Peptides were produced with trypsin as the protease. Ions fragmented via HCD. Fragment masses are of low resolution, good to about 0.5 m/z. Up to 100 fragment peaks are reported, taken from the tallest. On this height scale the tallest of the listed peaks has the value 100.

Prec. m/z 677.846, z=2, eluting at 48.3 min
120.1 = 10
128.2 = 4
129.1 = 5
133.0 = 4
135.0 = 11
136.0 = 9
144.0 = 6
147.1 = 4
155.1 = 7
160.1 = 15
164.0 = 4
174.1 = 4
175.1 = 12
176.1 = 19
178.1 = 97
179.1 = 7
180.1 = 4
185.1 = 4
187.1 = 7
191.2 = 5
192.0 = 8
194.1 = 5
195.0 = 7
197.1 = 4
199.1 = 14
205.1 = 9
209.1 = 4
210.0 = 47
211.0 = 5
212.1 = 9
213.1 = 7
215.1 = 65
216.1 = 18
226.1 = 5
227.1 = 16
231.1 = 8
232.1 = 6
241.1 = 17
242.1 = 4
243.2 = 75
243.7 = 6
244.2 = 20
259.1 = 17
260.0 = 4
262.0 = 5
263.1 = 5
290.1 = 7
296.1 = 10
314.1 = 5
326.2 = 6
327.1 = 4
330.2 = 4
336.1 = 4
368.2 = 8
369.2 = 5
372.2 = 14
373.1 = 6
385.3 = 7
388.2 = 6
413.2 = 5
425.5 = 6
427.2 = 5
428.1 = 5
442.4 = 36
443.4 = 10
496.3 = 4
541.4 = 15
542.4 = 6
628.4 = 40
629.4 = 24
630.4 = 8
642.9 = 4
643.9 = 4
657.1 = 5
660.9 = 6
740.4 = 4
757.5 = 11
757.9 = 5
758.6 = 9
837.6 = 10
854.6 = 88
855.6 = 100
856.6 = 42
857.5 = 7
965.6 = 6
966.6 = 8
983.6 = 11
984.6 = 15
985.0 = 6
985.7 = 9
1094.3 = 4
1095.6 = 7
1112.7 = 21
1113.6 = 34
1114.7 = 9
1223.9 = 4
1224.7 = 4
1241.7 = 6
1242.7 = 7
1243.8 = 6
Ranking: {"LEEEPESVGPLR": 0.99}
Formula: C58H95N15O22; Calculated monoisotopic mass: 1353.6776 Da
Peak identities:
y1: 175.1
a2: 215.1
b2: 243.2
y3-NH3: 368.2
b3: 372.2
y3: 385.3
y4: 442.4
y4 13C: 443.4
y5: 541.4
y5 13C: 542.4
y6: 628.4
y7-NH3: 740.4
y7: 757.5
y8: 854.6
y9-H2O: 965.6
y9-NH3: 966.6
y9: 983.6
y10-NH3: 1095.6
y10: 1112.7
y11: 1241.7